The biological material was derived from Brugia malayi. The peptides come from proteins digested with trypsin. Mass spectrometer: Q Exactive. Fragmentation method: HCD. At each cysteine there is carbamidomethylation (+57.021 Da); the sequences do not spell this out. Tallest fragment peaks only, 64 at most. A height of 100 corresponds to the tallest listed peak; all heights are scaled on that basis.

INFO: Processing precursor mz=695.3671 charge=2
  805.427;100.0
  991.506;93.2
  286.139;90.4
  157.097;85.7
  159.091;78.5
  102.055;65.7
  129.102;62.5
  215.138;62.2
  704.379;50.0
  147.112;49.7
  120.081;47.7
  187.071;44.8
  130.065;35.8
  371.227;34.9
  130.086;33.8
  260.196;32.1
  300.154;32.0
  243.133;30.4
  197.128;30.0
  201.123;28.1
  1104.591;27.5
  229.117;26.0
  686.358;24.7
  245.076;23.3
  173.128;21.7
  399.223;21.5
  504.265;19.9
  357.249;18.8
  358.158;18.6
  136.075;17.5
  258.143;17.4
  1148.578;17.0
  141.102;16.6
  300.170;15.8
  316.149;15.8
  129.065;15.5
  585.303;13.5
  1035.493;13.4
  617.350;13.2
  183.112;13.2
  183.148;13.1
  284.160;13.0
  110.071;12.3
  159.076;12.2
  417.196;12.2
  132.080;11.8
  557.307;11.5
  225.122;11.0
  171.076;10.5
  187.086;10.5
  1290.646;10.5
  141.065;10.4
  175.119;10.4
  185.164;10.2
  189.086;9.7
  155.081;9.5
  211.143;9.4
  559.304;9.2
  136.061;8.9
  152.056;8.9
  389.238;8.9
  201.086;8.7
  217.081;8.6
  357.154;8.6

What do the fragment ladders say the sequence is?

With a charge of 2+, the precursor at m/z 695.3671 amounts to 1388.720 Da as a neutral molecule.

For the y series, read from the C-terminus and start from water plus a proton (19.018):
y1 147.112: +128.094 = K
y2 260.196: +113.084 = L/I
y3 389.238: +129.042 = E
y4 504.265: +115.027 = D
y5 617.350: +113.085 = L/I
y6 704.379: +87.029 = S
y7 805.427: +101.048 = T
y8 991.506: +186.079 = W
y9 1104.591: +113.085 = L/I
y11 1290.646: +186.055 = possibly A + D, or E + G (order not shown)
Beyond the last y ion, up to the whole peptide (MH+): 99.08 = V

b series, read from the N-terminus, beginning at a proton (1.007):
b 157.097: +156.090 = possibly R, or G + V (order not shown)
b 286.139: +129.042 = E
b 399.223: +113.084 = L/I
b 585.303: +186.080 = W

Given the precursor mass, the b ion at 157.097 and the y ion at 1290.646 break bonds that are 57.01 apart: G

VGELWTSLDELK matches; calculated mass 1388.719 Da. Telling L from I takes more than these masses.

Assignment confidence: 0.99
What each peak is: 102.055 is E immonium | 129.102 is a2 | 130.086 is y1-NH3 | 147.112 is y1 | 157.097 is b2 | 159.076 is int. GE-CO | 159.091 is W immonium | 171.076 is int. TS-H2O | 173.128 is int. SL-CO | 183.112 is int. SL-H2O | 187.071 is int. GE | 189.086 is int. TS | 201.123 is int. SL | 215.138 is int. EL-CO | 217.081 is int. DE-CO | 225.122 is int. EL-H2O | 229.117 is int. LD | 243.133 is int. EL | 245.076 is int. DE | 258.143 is a3 | 260.196 is y2 | 286.139 is b3 | 300.154 is int. GEL | 300.170 is int. LW | 316.149 is int. SLD | 358.158 is int. LDE | 371.227 is y3-H2O | 389.238 is y3 | 399.223 is b4 | 417.196 is int. TSLD | 504.265 is y4 | 557.307 is a5 | 585.303 is b5 | 617.350 is y5 | 704.379 is y6 | 805.427 is y7 | 991.506 is y8 | 1104.591 is y9 | 1290.646 is y11